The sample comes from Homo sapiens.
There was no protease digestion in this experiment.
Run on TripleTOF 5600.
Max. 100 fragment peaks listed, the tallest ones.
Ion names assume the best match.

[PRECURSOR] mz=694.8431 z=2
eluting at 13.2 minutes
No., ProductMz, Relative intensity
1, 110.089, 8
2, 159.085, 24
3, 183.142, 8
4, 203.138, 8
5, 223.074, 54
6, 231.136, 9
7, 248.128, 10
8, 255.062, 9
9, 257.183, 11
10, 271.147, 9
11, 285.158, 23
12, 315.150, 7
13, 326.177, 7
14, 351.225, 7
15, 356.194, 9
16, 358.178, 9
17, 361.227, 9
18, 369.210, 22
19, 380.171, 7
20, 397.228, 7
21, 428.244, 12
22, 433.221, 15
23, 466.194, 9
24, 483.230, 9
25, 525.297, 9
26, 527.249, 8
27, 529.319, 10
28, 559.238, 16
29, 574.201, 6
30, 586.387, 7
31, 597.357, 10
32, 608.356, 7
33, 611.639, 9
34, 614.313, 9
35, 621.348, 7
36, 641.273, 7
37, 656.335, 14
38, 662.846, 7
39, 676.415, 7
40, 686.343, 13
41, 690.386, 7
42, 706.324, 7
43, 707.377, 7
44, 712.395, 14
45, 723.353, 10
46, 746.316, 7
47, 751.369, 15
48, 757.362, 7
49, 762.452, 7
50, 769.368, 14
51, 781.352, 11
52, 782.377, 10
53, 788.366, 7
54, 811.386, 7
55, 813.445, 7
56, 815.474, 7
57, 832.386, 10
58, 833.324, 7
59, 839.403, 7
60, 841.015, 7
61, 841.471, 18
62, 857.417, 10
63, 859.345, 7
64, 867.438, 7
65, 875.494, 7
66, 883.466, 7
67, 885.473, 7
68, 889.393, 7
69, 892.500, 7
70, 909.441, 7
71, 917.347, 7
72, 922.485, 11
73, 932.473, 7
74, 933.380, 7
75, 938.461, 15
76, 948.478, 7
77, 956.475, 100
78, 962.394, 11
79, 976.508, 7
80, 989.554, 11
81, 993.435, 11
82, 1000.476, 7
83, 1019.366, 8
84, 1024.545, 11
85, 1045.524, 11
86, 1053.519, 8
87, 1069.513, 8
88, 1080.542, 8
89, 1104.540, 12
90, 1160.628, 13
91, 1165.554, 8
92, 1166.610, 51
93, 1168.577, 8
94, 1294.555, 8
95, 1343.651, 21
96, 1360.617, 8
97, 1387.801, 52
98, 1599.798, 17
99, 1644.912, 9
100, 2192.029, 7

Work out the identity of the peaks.
223.074 -> y2 +M[Oxidation]G, 433.221 -> y4 +PI, 1104.540 -> y10, 285.158 -> b3 +VGQ, 597.357 -> b6 +LKA, 712.395 -> b7 +D, 841.471 -> b8 +E, 956.475 -> b9 +D, 1053.519 -> b10 +P, 527.249 -> b10(2+), 1166.610 -> b11 +I, 369.210 -> y4-CH4SO, 1168.577 -> y11-CH4SO, 938.461 -> b9-H2O, 813.445 -> a8, 662.846 -> precursor-CH4SO(2+), 686.343 -> precursor-NH3(2+), 326.177 -> DPI internal, 358.178 -> PIM[Oxidation] internal

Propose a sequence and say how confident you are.
VGQLKADEDPIM[Oxidation]G (99%)

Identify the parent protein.
Nuclear transport factor 2 (NUTF2, P61970), residues 86 to 98.

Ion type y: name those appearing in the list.
y2, y4 and y10.

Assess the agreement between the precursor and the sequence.
The theoretical m/z is 694.8399, which gives an error of +4.5 ppm.